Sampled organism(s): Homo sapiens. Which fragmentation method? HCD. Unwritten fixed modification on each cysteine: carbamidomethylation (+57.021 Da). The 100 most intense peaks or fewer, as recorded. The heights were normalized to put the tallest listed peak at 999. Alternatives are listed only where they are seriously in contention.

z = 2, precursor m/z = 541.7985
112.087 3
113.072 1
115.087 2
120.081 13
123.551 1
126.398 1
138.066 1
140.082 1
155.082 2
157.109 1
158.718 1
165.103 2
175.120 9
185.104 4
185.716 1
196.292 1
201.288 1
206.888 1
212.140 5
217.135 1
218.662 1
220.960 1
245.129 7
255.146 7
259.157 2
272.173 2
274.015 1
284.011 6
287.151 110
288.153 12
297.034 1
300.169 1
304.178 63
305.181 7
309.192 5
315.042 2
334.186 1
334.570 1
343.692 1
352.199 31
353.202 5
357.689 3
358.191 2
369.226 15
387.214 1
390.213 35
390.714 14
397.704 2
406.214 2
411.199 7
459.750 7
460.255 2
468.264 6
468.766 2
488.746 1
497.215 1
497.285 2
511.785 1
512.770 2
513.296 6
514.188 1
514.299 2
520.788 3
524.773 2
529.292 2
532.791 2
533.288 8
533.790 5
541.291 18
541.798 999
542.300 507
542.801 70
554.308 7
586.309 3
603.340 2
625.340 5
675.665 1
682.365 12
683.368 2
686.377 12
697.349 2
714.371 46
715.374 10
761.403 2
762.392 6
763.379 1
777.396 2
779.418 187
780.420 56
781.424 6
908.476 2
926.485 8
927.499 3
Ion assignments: 175.120 = y1, 272.173 = y2, 369.226 = y3, 497.285 = y4, 554.308 = y5, 625.340 = y6, 682.365 = y7, 779.418 = y8, 390.213 = y8++, 468.264 = y9++, 304.178 = b2, 529.292 = b5, 586.309 = b6, 714.371 = b7, 357.689 = b7++, 406.214 = b8++, 908.476 = b9, 157.109 = y1-H2O, 255.146 = y2-NH3, 352.199 = y3-NH3, 762.392 = y8-NH3, 459.750 = y9-NH3++, 287.151 = b2-NH3, 697.349 = b7-NH3, 397.704 = b8-NH3++, 686.377 = a7, 532.791 = prec-H2O++, 533.288 = prec-NH3++, 541.798 = prec++, 155.082 = int. PG, 411.199 = int. PGAGQ, 112.087 = Imm-R-NH3, 120.081 = Imm-F, 288.153 = b2-NH3 iso1, 305.181 = b2 iso1, 353.202 = y3-NH3 iso1, 358.191 = b7++ iso1, 390.714 = y8++ iso1, 460.255 = y9-NH3++ iso1, 468.766 = y9++ iso1, 533.790 = prec-NH3++ iso1, 542.300 = prec++ iso1, 542.801 = prec++ iso2, 683.368 = y7 iso1, 715.374 = b7 iso1, 780.420 = y8 iso1, 781.424 = y8 iso2
Proposed peptides:
1. FRPGAGQPPR (99%)
Modified residues: none; Molecular formula: C48H75N17O12; Calculated mass: 1081.5781 Da; Mass error: +4.0 ppm; From protein: Small muscular protein (SMPX, Q9UHP9); Position in protein: 25-34; Order taken from the database: none